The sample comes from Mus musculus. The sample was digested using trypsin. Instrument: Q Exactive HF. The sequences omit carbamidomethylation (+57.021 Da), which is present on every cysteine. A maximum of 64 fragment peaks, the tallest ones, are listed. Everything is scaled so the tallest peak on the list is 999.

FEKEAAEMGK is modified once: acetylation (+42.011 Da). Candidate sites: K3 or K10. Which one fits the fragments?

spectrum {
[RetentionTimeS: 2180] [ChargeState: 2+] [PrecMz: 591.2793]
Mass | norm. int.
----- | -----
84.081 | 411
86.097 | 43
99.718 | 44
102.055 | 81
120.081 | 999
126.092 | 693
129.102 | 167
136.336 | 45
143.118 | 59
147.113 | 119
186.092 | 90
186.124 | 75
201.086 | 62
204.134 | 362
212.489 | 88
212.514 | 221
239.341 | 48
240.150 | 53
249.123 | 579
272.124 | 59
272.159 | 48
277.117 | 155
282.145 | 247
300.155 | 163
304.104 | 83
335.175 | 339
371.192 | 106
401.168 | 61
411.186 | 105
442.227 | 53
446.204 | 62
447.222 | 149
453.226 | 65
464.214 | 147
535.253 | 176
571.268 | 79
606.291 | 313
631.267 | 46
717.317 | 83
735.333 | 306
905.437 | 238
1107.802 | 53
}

Placement on K3 fits y2 at 204.134, y3 at 335.175 and y6 at 606.291; placement on K10 does not. FEK(ac)EAAEMGK, with K3 as the site.

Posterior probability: 99%
Interpreted peaks:
immonium K-NH3: 84.081
immonium E: 102.055
immonium F: 120.081
immonium K(ac)-NH3: 126.092
y1-H2O: 129.102
immonium K(ac): 143.118
y1: 147.113
y2-H2O: 186.124
int(EA): 201.086
y2: 204.134
a2: 249.123
int(EAA): 272.124
int(EK(ac)-CO): 272.159
b2: 277.117
int(EK(ac)-H2O): 282.145
int(EK(ac)): 300.155
y3: 335.175
int(K(ac)EA): 371.192
int(EAAE): 401.168
int(K(ac)EAA): 442.227
y4-H2O: 446.204
b3: 447.222
y8++: 453.226
y4: 464.214
y5: 535.253
y6: 606.291
y7-H2O: 717.317
y7: 735.333
y8: 905.437